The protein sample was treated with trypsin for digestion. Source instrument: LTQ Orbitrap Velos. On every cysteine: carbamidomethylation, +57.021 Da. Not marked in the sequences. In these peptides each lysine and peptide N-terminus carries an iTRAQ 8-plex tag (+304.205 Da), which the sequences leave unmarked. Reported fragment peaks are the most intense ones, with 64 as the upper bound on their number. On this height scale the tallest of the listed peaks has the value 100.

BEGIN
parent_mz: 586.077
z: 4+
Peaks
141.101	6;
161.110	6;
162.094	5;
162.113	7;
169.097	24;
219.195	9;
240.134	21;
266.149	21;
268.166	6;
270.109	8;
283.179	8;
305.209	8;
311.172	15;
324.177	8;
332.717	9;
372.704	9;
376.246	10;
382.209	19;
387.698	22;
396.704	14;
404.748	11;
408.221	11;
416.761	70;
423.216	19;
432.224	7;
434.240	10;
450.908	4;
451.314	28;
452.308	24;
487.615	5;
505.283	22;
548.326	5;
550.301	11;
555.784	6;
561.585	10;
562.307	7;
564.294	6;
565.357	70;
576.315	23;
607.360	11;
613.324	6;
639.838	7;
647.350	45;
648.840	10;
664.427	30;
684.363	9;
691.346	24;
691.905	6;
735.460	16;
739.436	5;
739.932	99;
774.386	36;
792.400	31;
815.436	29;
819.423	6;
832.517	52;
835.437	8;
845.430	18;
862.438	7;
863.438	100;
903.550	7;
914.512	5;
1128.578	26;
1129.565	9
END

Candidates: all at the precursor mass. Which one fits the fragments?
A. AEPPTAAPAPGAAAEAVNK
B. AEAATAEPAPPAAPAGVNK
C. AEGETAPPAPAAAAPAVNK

AEGETAPPAPAAAAPAVNK, candidate C.

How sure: high, 99%
Peak identities: 141.10 [internal-AP-CO]; 169.10 [internal-AP]; 240.13 [internal-APA]; 266.15 [internal-APP]; 268.17 [internal-PAV]; 283.18 [y2++]; 305.21 [intact tag]; 311.17 [internal-APAA]; 332.72 [y3++]; 376.25 [b1]; 382.21 [internal-PAVN]; 408.22 [internal-PAPAA]; 416.76 [y5++]; 434.24 [internal-PPAPA]; 451.31 [y1]; 505.28 [b2]; 548.33 [y2-NH3]; 562.31 [b3]; 565.36 [y2]; 607.36 [y10++]; 664.43 [y3]; 691.35 [b4]; 735.46 [y4]; 739.93 [y13++]; 774.39 [b5-H2O]; 792.40 [b5]; 832.52 [y5]; 835.44 [a6]; 845.43 [b6-H2O]; 863.44 [b6]; 903.55 [y6]; 1128.58 [b9]